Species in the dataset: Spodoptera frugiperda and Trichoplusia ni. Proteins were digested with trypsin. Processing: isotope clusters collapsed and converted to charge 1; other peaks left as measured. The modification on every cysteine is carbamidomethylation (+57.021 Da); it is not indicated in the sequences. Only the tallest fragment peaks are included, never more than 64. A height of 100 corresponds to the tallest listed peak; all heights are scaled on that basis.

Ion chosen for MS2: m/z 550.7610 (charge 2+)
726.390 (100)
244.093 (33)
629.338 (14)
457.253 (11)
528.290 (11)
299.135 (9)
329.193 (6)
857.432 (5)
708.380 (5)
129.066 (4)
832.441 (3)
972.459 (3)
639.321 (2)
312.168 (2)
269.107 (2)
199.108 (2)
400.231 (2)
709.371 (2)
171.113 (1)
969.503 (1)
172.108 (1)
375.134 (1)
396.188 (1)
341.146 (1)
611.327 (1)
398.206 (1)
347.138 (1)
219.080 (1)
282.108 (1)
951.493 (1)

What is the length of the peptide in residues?
12 residues in total.

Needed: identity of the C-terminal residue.
Arginine, R.

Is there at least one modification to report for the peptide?
No, none to report.

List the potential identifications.
GADMPTAGAPGR
Estimated probability: 99%

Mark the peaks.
{"b2": 129.066, "internal PT-CO": 171.113, "internal PT": 199.108, "b3": 244.093, "y3-NH3": 312.168, "y3": 329.193, "a4": 347.138, "b4": 375.134, "internal PTAGA": 398.206, "y4": 400.231, "y5": 457.253, "y6": 528.290, "y7-H2O": 611.327, "y7": 629.338, "y8-H2O": 708.380, "y8-NH3": 709.371, "y8": 726.390, "y9": 857.432, "y10": 972.459}

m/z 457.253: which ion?
m/z 457.253 is labelled y5, which refers to the last 5 residues (GAPGR), charge 1+.

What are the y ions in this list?
y3, y4, y5, y6, y7, y8, y9 and y10.